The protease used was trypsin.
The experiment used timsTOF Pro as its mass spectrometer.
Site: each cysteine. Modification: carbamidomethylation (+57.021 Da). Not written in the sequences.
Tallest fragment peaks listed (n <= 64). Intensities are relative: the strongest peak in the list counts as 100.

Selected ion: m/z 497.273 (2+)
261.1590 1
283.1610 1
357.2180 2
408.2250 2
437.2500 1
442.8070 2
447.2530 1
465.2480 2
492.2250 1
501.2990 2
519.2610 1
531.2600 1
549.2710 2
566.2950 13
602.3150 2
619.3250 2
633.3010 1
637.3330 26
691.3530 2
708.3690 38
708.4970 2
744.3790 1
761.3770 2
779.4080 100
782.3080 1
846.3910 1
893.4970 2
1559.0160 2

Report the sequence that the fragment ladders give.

Neutral precursor mass: 992.531 Da, from m/z 497.273 at charge 2+.

The y series goes from the C-terminus, and its starting value is water plus a proton (19.018):
y2 261.1590: +242.1412 = a gap that may be E + L/I, or K + N (this step gives no order)
y3 408.2250: +147.0660 = F
y4 465.2480: +57.0230 = G
y5 566.2950: +101.0470 = T
y6 637.3330: +71.0380 = A
y7 708.3690: +71.0360 = A
y8 779.4080: +71.0390 = A
From: last y ion; to: whole peptide (MH+); difference: 214.13 = a gap that may be L/I + T (this step gives no order)

From these steps alone: [214.13]AAATGF[242.1412].

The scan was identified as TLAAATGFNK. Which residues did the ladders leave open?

TL accounts for the 214.13 gap (calc. 214.132).
NK accounts for the 242.1412 gap (calc. 242.138).
The whole peptide comes to 992.529 Da, against 992.531 measured.

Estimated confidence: 0.99
Assigned peaks: y8 (779.4080) | y7 (708.3690) | y6 (637.3330) | y5 (566.2950) | y4 (465.2480) | y3 (408.2250) | y5-NH3 (549.2710) | y6-H2O (619.3250) | b4 (357.2180) | y2 (261.1590)